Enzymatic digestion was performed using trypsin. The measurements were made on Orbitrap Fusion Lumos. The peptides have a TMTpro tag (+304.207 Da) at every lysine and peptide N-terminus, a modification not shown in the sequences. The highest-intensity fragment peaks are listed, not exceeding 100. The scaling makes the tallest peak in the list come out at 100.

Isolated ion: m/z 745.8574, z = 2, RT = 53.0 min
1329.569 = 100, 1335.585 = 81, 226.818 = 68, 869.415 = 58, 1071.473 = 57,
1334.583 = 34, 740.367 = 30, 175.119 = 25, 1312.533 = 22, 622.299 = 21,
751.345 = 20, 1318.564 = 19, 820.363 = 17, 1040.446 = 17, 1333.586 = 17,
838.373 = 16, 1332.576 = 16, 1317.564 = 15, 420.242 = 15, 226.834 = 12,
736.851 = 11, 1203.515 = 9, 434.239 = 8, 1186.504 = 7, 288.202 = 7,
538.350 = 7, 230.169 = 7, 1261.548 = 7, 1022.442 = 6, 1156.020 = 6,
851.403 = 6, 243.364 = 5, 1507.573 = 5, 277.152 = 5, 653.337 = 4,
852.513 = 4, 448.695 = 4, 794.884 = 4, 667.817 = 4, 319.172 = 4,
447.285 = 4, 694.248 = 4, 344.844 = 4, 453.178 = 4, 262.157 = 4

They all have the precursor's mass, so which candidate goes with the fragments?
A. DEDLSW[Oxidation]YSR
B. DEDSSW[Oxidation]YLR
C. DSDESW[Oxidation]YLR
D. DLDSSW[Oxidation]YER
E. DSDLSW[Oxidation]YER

Answer: C
b and y ions with a match: 3 for A, 10 for B, 12 for C, 3 for D and 5 for E.

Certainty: high
Peak labels:
- y1, 175.119
- y2, 288.202
- y4, 653.337
- y5, 740.367
- y6, 869.415
- y8, 1071.473
- b1, 420.242
- b3, 622.299
- b4, 751.345
- b5, 838.373
- b6, 1040.446
- b7, 1203.515
- y3-NH3, 434.239
- y6-H2O, 851.403
- b5-H2O, 820.363
- b6-H2O, 1022.442
- precursor-H2O 2+, 736.851
- int YL, 277.152
- int SW[Oxidation]Y, 453.178